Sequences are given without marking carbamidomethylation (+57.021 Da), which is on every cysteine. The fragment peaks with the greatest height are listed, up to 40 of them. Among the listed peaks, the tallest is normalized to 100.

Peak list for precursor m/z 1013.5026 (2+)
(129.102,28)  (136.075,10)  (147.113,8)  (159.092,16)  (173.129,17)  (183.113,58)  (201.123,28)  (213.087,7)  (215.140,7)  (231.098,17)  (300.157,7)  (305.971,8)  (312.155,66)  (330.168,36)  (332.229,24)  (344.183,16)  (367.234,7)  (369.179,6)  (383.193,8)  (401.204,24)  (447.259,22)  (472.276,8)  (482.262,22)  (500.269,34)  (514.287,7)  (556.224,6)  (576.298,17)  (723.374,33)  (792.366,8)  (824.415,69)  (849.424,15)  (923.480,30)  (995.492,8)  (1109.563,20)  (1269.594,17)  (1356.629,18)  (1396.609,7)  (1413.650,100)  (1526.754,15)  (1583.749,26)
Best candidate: VTELGIGSCWVTFEDGKK
Est. probability: 99%
PTMs: only the fixed ones
Mass error: +1.4 ppm
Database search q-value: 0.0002
Protein match: Nitroreductase-family protein (CD630_11250, Q18AY4)
Position in protein: 101-118
Measured neutral mass: 2024.991 Da
Matched peaks:
  1413.650 y12
  824.415 y7
  312.155 b3-H2O
  183.113 b2-H2O
  330.168 b3
  500.269 b5
  723.374 y6
  923.480 y8
  201.123 b2
  129.102 y1-H2O
  1583.749 y14
  401.204 TELG internal
  332.229 y3
  447.259 y4
  482.262 b5-H2O
  1109.563 y9
  1356.629 y11
  231.098 TE internal
  576.298 y5
  1269.594 y10
  173.129 a2
  344.183 TEL internal
  159.092 immonium W
  1526.754 y13
  147.113 y1
  472.276 a5
  300.157 ELG internal
  213.087 TE-H2O internal
  1396.609 y12-NH3

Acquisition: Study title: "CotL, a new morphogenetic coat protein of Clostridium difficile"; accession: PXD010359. The sample was taken from Clostridioides difficile 630. The digesting enzyme was trypsin. Recorded with HCD fragmentation (instrument: Q Exactive HF).